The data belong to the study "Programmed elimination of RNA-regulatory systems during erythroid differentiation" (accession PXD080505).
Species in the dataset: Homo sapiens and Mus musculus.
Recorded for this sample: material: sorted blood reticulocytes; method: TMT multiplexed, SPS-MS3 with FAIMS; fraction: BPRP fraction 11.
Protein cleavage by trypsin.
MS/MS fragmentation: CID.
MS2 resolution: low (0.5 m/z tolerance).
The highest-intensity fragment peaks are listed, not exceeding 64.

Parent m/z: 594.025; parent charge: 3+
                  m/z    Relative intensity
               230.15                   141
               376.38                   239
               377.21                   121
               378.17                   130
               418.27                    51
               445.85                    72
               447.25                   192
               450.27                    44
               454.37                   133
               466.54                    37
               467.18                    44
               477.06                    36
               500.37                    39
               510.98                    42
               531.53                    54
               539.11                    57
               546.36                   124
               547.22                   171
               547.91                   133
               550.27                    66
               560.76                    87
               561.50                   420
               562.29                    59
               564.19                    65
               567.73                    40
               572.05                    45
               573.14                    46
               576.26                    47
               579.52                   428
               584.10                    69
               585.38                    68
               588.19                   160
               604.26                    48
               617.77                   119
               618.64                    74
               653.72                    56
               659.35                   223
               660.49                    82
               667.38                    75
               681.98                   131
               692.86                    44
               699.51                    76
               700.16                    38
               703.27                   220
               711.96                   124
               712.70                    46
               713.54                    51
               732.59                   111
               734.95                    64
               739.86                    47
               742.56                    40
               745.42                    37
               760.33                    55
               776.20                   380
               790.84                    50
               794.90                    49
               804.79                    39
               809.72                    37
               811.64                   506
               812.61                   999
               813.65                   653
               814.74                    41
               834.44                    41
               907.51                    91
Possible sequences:
1. [TMT6plex]-STLQTLPEIVAK[TMT6plex] with a sodium ion in place of a proton (+21.982 Da) (unlocalised): 0.90
Observed mass: 1779.053 Da
What each peak is: 376.38 -> y1; 447.25 -> y2; 546.36 -> y3; 907.51 -> y6; 454.37 -> y6++; 510.98 -> y7++; 681.98 -> y10++; 732.59 -> y11++; 418.27 -> b2; 760.33 -> b5; 617.77 -> b9++; 667.38 -> b10++; 703.27 -> b11++; 561.50 -> y8++ or b8++; 659.35 -> b4 or y4; 588.19 -> prec-H2O+++